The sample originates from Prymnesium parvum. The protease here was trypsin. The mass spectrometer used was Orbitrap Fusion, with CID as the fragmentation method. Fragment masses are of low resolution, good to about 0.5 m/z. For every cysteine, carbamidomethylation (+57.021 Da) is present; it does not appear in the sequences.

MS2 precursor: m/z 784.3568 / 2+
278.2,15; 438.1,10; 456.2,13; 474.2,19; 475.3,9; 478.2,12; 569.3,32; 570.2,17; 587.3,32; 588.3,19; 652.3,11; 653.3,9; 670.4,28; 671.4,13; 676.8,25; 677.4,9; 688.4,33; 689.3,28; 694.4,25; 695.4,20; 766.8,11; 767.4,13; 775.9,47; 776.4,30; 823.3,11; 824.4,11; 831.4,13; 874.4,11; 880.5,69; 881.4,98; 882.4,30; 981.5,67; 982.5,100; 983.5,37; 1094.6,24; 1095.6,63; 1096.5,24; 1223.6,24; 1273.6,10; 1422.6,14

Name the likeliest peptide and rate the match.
{"TDEGALTGESETVMK": "almost certain, 99%"}

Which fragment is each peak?
278.2 (y2+) | 456.2 (b5-H2O+) | 474.2 (b5+) | 478.2 (y4+) | 569.3 (b6-H2O+) | 587.3 (b6+) | 670.4 (b7-H2O+) | 671.4 (b7-H2O+ 13C) | 677.4 (y6-NH3+) | 688.4 (b7+) | 694.4 (y6+) | 823.3 (y7+) | 874.4 (b9+) | 880.5 (y8+) | 981.5 (y9+) | 1094.6 (y10+)

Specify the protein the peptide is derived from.
P-type Ca(2+) transporter (AB1Y20_021595, A0AB34JMQ3), residues 220 to 234.